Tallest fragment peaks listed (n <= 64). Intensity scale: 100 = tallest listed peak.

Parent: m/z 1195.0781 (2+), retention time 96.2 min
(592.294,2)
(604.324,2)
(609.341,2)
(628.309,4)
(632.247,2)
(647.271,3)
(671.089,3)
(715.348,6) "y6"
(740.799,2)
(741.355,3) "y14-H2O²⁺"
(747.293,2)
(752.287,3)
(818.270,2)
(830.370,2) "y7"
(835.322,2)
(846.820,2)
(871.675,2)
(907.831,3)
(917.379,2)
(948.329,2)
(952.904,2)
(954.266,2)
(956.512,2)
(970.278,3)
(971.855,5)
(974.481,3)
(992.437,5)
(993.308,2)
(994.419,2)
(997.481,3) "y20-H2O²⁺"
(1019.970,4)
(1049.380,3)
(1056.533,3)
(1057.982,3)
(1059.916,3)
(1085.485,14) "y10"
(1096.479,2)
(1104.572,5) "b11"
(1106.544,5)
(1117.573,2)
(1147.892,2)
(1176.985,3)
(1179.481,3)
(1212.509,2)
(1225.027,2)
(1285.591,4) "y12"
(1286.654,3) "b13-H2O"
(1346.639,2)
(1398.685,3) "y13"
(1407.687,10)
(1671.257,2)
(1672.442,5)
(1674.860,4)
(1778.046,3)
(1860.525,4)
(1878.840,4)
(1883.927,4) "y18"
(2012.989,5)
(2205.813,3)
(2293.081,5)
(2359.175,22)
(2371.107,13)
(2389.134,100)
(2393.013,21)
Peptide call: YDVGAPSSITISLPGTDPQDAER
Match confidence: 90%
PTMs: none | Monoisotopic mass: 2388.1445 Da | Matched intensity: 13% | Bonds covered: 6 of 22 | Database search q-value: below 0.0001 | Protein match: Transmembrane protein 115 (TMEM115, Q12893) | Residues: 260-282 | Precursor neutral mass: 2388.142 Da | Order not shown by the fragments: Y1-A5, P6-T10, S12-L13, P14-T16, P18-R23

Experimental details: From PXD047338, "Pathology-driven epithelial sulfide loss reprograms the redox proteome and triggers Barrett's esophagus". Species of origin: Homo sapiens. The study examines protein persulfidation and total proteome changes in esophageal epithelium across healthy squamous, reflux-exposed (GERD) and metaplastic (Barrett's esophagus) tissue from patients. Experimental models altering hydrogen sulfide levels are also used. The sample: material: esophageal biopsy. Enzyme used for proteolysis: trypsin. These spectra were measured on timsTOF Pro 2.